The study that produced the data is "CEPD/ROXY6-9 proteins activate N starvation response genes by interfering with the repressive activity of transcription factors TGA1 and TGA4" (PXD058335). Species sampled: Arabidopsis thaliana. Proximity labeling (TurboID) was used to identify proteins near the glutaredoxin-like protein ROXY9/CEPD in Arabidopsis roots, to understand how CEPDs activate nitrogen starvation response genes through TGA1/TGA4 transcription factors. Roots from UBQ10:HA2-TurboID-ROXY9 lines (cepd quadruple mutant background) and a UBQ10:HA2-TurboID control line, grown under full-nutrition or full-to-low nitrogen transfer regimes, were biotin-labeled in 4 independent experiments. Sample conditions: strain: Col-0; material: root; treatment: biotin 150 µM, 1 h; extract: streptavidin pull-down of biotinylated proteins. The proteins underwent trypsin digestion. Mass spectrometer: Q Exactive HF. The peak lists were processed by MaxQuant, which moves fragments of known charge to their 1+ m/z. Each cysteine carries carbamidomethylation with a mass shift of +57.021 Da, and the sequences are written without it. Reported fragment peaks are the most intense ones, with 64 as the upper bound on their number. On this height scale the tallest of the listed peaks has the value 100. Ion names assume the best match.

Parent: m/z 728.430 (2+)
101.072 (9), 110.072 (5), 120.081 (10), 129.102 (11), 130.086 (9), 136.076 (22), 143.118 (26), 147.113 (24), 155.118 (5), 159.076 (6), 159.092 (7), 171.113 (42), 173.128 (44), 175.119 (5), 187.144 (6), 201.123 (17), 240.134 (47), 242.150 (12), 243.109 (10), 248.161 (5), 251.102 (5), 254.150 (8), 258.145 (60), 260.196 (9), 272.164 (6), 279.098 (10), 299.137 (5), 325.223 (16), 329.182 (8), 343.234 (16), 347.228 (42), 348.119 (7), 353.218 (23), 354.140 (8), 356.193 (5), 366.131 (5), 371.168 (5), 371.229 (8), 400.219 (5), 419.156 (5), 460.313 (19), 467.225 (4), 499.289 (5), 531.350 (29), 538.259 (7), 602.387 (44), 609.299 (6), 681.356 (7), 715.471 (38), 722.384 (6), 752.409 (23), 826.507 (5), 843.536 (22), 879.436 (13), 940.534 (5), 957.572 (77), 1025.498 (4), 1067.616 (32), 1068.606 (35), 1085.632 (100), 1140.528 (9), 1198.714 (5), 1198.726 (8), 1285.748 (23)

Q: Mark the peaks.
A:
101.07: immonium Q
129.10: y1-18
130.09: y1-17
143.12: a2
147.11: y1
159.08: int AS
171.11: b2
173.13: int SI-28
201.12: int SI
240.13: b3-18
242.15: int IQ
243.11: int QN
258.15: b3
260.20: y2
329.18: int SIQ
343.23: a4
347.23: y3
353.22: b4-18
356.19: int IQN
371.17: int QNQ
371.23: b4
400.22: int ASIQ
460.31: y4
499.29: b5
531.35: y5
602.39: y6
715.47: y7
826.51: y8-17
843.54: y8
957.57: y9
1067.62: y10-18
1068.61: y10-17
1085.63: y10
1198.71: y11
1285.75: y12

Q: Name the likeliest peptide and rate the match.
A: VASIQNQLAALSLK, 99%

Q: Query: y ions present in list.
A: y1, y2, y3, y4, y5, y6, y7, y8, y9, y10, y11 and y12.

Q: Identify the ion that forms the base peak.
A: The ion at m/z 1085.632 is y10, corresponding to the last 10 residues (QNQLAALSLK), charge 1+.

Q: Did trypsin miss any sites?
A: Missed sites: 0.

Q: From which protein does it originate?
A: Ribonuclease TUDOR 2 (TSN2, Q9FLT0), residues 756 to 769; number of other genes with the same peptide: 1.